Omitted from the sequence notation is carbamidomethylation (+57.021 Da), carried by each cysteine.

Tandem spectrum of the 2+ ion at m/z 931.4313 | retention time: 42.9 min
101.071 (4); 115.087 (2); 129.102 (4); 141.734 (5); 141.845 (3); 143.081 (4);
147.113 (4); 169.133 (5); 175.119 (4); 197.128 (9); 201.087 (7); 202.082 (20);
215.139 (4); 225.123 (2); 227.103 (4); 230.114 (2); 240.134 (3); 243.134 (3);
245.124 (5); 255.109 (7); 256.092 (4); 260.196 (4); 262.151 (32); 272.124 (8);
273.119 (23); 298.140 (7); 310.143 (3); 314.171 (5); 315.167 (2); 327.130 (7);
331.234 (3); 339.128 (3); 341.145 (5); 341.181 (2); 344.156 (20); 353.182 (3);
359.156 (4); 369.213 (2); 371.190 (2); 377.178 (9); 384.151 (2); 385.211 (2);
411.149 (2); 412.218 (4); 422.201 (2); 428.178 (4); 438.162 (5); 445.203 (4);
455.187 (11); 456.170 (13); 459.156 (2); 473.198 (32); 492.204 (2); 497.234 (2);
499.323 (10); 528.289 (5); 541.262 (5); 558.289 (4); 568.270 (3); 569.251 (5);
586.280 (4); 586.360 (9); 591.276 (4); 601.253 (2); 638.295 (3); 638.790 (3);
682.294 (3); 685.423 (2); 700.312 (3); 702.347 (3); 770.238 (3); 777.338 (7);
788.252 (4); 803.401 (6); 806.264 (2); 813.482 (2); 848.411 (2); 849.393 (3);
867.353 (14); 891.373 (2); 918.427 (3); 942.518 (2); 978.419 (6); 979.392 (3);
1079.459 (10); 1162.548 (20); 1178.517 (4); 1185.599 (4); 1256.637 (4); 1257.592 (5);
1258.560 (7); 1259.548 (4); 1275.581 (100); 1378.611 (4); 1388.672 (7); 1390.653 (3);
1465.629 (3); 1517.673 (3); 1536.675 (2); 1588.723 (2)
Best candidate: VPEASSEPFDTSSPQAGR (confidence 90%)
Elemental formula: C78H120N22O31; Intensity explained: 10%; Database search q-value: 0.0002; From protein: Zinc fingers and homeoboxes protein 3 (ZHX3, Q9H4I2); Position in protein: 934-951; Precursor neutral mass: 1860.848 Da; Stretches of unproven order: V1-P2, E3-S5, S6-E7, P8-F9, P14-G17
Peak annotations: 101.07 -> imm. Q | 169.13 -> a2 | 175.12 -> y1 | 197.13 -> b2 | 528.29 -> y5 | 700.31 -> b7 | 702.35 -> y7 | 803.40 -> y8 | 918.43 -> y9 | 1162.55 -> y11 | 1378.61 -> y13
Likely interfering peptide: ELQSM(ox)ADQEQVSPAAIK (2+), giving 147.11 -> y1 | 243.13 -> b2 | 260.20 -> y2 | 331.23 -> y3 | 371.19 -> b3 | 499.32 -> y5 | 586.36 -> y6 | 685.42 -> y7 | 813.48 -> y8

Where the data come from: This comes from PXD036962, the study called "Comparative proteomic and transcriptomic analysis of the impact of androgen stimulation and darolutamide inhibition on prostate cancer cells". The sample material stems from Homo sapiens. Cleavage enzyme: trypsin. The peptide ions were fragmented by HCD; the mass spectrometer was Q Exactive Plus.